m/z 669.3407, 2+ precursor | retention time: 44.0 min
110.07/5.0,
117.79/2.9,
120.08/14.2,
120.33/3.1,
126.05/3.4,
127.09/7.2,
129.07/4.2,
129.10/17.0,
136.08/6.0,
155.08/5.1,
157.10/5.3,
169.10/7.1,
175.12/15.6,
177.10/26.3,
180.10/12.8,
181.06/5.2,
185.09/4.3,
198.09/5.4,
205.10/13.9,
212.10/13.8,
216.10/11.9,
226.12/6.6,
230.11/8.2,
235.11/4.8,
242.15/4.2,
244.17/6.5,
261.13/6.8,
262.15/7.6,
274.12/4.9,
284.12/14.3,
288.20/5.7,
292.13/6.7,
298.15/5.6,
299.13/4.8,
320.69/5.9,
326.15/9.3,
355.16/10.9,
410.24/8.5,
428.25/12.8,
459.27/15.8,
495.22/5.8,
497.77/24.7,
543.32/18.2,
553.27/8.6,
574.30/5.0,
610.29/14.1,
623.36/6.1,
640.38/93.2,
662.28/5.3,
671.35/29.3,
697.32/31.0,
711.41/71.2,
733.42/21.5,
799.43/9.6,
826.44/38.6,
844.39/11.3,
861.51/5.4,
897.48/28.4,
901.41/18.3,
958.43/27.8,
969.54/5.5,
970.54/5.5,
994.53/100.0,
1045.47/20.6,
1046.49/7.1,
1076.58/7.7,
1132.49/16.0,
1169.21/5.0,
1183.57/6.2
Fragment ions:
127.09,internal PG-CO
129.07,b2
155.08,internal PG
169.10,internal PA
175.12,y1
198.09,internal TN-H2O
212.10,b3-H2O
216.10,internal TN
230.11,b3
284.12,internal PAD
288.20,y2
326.15,b4-H2O
355.16,internal PADA
495.22,b6-NH3
497.77,y10 2+
543.32,y5
640.38,y6
711.41,y7
826.44,y8
897.48,y9
994.53,y10
Possible peptides:
* GATNPADAPPGTIR (prob. 99%)
Molecular formula: C56H92N18O20 | Calculated monoisotopic mass: 1336.6735 Da | Precursor mass error: -5.0 ppm | Share of listed intensity explained: 51% | Cleavages seen: 10 of 13 | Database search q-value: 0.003 | Order taken from the database: G1-A2, P10-T12

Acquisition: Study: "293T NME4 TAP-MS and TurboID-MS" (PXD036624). The sample was prepared from Homo sapiens. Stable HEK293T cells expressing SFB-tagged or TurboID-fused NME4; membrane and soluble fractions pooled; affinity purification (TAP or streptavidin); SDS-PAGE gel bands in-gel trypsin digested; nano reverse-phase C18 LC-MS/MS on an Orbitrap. Experimental condition: strain: HEK293T; material: cells; treatment: bait: NME4. For digestion, trypsin was used. Instrument used: Q Exactive HF. Fragmentation used: HCD.